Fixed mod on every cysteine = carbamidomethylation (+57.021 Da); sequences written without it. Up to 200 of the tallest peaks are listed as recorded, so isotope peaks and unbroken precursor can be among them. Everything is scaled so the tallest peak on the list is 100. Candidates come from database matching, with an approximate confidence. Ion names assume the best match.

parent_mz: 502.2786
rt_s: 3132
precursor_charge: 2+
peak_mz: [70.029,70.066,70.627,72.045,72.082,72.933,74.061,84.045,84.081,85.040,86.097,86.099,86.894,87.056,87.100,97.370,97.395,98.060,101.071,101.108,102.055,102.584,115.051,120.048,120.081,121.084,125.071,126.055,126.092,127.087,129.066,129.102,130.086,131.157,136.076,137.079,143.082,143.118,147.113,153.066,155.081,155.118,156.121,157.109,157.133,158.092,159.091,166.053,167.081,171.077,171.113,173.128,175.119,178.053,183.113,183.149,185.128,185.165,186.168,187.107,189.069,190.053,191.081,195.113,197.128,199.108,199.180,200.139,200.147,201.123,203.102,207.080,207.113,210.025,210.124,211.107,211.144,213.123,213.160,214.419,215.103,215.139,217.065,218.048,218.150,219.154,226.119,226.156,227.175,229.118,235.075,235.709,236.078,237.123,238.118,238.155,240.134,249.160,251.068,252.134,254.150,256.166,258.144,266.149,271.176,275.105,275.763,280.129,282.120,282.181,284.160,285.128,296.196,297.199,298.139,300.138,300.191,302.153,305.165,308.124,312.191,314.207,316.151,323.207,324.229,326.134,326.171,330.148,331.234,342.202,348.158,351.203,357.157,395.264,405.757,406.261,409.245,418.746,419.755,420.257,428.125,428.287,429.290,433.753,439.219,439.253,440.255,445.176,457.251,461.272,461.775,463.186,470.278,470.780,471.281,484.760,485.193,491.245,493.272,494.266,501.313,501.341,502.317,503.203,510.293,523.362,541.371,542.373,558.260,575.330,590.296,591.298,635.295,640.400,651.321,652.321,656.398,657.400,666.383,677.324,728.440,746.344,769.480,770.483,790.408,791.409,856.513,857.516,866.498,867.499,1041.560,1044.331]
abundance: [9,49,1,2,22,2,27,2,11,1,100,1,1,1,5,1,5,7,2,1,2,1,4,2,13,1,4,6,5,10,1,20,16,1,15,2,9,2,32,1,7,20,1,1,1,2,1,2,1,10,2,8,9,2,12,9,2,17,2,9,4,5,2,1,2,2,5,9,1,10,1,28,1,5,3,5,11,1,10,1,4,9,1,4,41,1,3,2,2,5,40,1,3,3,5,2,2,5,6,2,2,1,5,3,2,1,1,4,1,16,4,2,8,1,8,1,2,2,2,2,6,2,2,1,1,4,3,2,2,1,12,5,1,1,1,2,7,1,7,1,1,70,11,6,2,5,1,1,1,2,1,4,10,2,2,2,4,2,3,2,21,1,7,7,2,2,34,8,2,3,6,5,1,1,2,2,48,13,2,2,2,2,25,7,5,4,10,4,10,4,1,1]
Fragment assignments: 147.113 is y1 +K, 218.150 is y2 +A, 331.234 is y3 +I, 428.287 is y4 +P, 541.371 is y5 +L, 656.398 is y6 +D, 769.480 is y7 +L, 856.513 is y8 +S, 235.075 is b2 +M[Oxidation]S, 348.158 is b3 +L, 463.186 is b4 +D, 129.102 is y1-18, 130.086 is y1-17, 200.139 is y2-18, 201.123 is y2-17, 314.207 is y3-17, 419.755 is y8-18^2+, 171.077 is b2-64, 217.065 is b2-18, 284.160 is b3-64, 330.148 is b3-18, 445.176 is b4-18, 558.260 is b5-18, 120.048 is a1, 207.080 is a2, 470.278 is parent-64^2+, 493.272 is parent-18^2+, 157.133 is internal IA-28, 183.149 is internal LP-28, 185.128 is internal IA, 211.144 is internal LP, 229.118 is internal LD, 282.181 is internal PIA, 298.139 is internal SLD-18, 316.151 is internal SLD, 324.229 is internal LPI, 326.171 is internal DLP, 342.202 is internal LDL, 395.264 is internal LPIA, 439.253 is internal LDLP, 70.066 is immonium P, 84.081 is immonium K-17, 86.097 is immonium L/I, 101.108 is immonium K, 219.154 is y2 13C, 236.078 is b2 13C, 420.257 is y8-18^2+ 13C, 429.290 is y4 13C, 440.255 is internal LDLP 13C, 470.780 is parent-64^2+ 13C, 471.281 is parent-64^2+ 13C2, 542.373 is y5 13C, 657.400 is y6 13C, 770.483 is y7 13C, 857.516 is y8 13C
Peptide: M[Oxidation]SLDLPIAK, 99%
Modified residues: oxidation on M1 | Formula: C44H78N10O14S | Theoretical neutral mass: 1002.5420 Da | Matched intensity: 57% | Backbone bonds with an ion: 8 of 8 | Source protein: Muconolactone isomerase domain-containing protein (PLOB_00020395, A0ABN8NJT7) | Measured neutral mass: 1002.543 Da | Residues the ladder does not order: none

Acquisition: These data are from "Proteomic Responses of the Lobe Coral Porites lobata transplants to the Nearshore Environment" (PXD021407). Material from Porites lobata was analysed. Sample details: material: coral fragment; extract: host S9 post-mitochondrial protein fraction, tryptic digest. The protease used was trypsin. Fragmentation: HCD; instrument: Q Exactive.